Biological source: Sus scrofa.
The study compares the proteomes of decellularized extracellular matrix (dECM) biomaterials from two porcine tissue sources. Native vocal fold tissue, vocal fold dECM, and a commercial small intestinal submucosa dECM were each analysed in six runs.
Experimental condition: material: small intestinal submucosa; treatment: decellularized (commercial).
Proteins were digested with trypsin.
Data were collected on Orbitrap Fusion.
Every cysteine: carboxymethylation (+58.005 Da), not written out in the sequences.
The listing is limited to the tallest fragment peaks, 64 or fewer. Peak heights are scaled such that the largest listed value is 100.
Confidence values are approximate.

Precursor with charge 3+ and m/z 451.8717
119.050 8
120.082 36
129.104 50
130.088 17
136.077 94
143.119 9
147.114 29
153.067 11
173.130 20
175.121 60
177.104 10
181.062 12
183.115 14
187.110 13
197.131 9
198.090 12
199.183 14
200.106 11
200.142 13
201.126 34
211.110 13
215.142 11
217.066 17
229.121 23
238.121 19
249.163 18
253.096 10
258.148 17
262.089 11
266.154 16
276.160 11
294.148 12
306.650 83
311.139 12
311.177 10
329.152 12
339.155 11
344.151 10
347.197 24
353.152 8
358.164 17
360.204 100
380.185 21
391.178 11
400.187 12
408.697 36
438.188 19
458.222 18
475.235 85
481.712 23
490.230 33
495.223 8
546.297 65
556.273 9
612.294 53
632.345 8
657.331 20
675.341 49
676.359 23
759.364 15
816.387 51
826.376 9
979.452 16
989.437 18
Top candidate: M[Oxidation]NLYGFHDGQR 0.99
Modified residues: oxidation on M1
Chemical formula: C58H84N18O18S
Calculated mass: 1352.5932 Da
Precursor mass error: +0.1 ppm
Bonds covered: 8 of 10
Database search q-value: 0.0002
Order taken from the database: M1-N2, G9-Q10
Ions assigned: 175.121 (y1), 360.204 (y3), 475.235 (y4), 238.121 (y4++), 612.294 (y5), 306.650 (y5++), 759.364 (y6), 380.185 (y6++), 816.387 (y7), 408.697 (y7++), 979.452 (y8), 490.230 (y8++), 262.089 (b2), 400.187 (y7-NH3++), 481.712 (y8-NH3++), 198.090 (b2-CH4SO), 311.177 (b3-CH4SO), 253.096 (internal-HD), 120.082 (imm. F), 136.077 (imm. Y)